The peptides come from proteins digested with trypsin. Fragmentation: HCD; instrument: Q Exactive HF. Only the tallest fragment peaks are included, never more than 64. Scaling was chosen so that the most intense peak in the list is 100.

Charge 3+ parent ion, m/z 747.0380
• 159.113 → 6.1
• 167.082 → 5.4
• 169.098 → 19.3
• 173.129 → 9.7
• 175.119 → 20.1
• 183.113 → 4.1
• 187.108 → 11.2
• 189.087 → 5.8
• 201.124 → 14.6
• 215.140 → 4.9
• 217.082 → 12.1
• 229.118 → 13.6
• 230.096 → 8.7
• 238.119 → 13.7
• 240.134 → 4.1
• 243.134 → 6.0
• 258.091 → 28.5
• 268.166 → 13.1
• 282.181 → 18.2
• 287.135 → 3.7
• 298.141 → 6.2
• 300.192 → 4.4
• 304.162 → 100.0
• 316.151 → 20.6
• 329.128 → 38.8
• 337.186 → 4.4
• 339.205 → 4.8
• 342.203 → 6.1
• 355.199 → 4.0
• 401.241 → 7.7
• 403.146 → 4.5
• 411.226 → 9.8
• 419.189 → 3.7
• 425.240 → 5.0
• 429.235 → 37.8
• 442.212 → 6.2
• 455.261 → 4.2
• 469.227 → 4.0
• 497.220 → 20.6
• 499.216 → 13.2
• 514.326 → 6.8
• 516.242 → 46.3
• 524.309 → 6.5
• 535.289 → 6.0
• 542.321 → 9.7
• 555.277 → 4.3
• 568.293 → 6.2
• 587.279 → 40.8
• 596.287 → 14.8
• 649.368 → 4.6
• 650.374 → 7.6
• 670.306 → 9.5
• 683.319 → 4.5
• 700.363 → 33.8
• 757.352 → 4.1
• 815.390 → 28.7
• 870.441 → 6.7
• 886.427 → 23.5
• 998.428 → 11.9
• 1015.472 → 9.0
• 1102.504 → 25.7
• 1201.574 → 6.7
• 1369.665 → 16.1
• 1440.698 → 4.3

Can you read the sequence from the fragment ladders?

With a charge of 3+, the precursor at m/z 747.0380 amounts to 2238.092 Da as a neutral molecule.

y ladder, starting at 19.018 for water plus a proton, read from the C-terminus:
y1 175.119: +156.101 = R
y2 304.162: +129.043 = E
y3 419.189: +115.027 = D
y4 516.242: +97.053 = P
y5 587.279: +71.037 = A
y6 700.363: +113.084 = L/I
y7 815.390: +115.027 = D
y8 886.427: +71.037 = A
y9 1015.472: +129.045 = E
y10 1102.504: +87.032 = S
y11 1201.574: +99.070 = V
y13 1369.665: +168.091 = possibly A + P
y14 1440.698: +71.033 = A
How far from the last y ion to MH+? 798.40 = a gap, left open

b series, read from the N-terminus, beginning at a proton (1.007):
b2 201.124: +200.117 = possibly L/I + S, or T + V
b3 300.192: +99.068 = V
b4 429.235: +129.043 = E
b5 542.321: +113.086 = L/I
b? 870.441: +328.120 = a gap, left open

The complement of y 1440.698 lies 257.09 from b 542.321: possibly C(+57.02) + P, or E + Q

Sequence with mass gaps: {200.117}VEL{257.09}A{168.091}VSEADLAPDER. Any L could be I.

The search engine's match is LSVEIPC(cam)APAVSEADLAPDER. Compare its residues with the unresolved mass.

200.117: LS, 200.116 by calculation
257.09: PC(cam), 257.083 by calculation
168.091: PA, 168.090 by calculation
The whole peptide comes to 2238.084 Da, against 2238.092 measured.

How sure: secure
Annotation: 159.113 (internal-SV-CO) | 169.098 (internal-AP) | 173.129 (a2) | 175.119 (y1) | 183.113 (b2-H2O) | 187.108 (internal-SV) | 189.087 (internal-SE-CO) | 201.124 (b2) | 215.140 (internal-EI-CO) | 217.082 (internal-SE) | 229.118 (internal-VE) | 230.096 (internal-PC(cam)-CO) | 240.134 (internal-APA) | 243.134 (internal-EI) | 258.091 (internal-PC(cam)) | 268.166 (internal-PAV) | 282.181 (b3-H2O) | 287.135 (y2-NH3) | 298.141 (internal-SVE-H2O) | 300.192 (b3) | 304.162 (y2) | 316.151 (internal-SVE) | 329.128 (internal-PC(cam)A) | 339.205 (internal-APAV) | 342.203 (internal-VEI) | 355.199 (internal-PAVS) | 401.241 (a4) | 403.146 (internal-SEAD) | 411.226 (b4-H2O) | 419.189 (y3) | 429.235 (b4) | 442.212 (internal-IPC(cam)A) | 497.220 (internal-PC(cam)APA) | 499.216 (y4-NH3) | 514.326 (a5) | 516.242 (y4) | 524.309 (b5-H2O) | 542.321 (b5) | 555.277 (internal-PAVSEA) | 587.279 (y5) | 596.287 (internal-PC(cam)APAV) | 700.363 (y6) | 815.390 (y7) | 870.441 (b8) | 886.427 (y8) | 1015.472 (y9) | 1102.504 (y10) | 1201.574 (y11) | 1369.665 (y13) | 1440.698 (y14)